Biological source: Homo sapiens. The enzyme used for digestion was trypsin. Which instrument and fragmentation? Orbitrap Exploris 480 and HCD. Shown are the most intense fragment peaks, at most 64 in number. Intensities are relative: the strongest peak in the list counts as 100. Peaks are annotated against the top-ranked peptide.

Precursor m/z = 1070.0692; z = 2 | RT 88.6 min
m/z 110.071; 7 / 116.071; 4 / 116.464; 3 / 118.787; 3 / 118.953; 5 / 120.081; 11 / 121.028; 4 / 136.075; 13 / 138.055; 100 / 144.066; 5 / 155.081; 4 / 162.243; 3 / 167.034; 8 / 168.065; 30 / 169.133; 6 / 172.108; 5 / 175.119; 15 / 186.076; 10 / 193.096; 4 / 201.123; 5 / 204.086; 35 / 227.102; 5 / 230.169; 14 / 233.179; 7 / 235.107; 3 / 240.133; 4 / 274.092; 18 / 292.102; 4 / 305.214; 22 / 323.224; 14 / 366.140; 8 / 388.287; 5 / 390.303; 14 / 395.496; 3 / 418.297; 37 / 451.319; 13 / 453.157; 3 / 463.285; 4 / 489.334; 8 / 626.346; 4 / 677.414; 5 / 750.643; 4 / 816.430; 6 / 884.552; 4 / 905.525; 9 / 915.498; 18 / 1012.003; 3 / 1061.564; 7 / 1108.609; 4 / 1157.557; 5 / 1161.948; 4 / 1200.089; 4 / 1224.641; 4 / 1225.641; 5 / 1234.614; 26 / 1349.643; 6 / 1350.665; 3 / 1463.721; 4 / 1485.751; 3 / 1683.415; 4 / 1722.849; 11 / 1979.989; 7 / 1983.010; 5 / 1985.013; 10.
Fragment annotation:
175.119	y(1)
816.430	y(7)
915.498	y(8)
1234.614	y(11)
1349.643	y(12)
418.297	b(1)
489.334	b(2)
677.414	b(4)
905.525	b(6)
1224.641	b(9)
390.303	a(1)
1061.564	p-NH3++
120.081	immonium F
305.214	whole tag
1225.641	b(9) 13C
Sequence: (tmtpro)-IATSLDGFDVASVQQQR
Conf.: 99%
Modifications: a TMTpro tag on the N-terminus
Precursor mass error: -2.5 ppm
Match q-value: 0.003
Protein: Perilipin-3 (PLIN3, O60664)
Species: Homo sapiens
Measured neutral mass: 2138.124 Da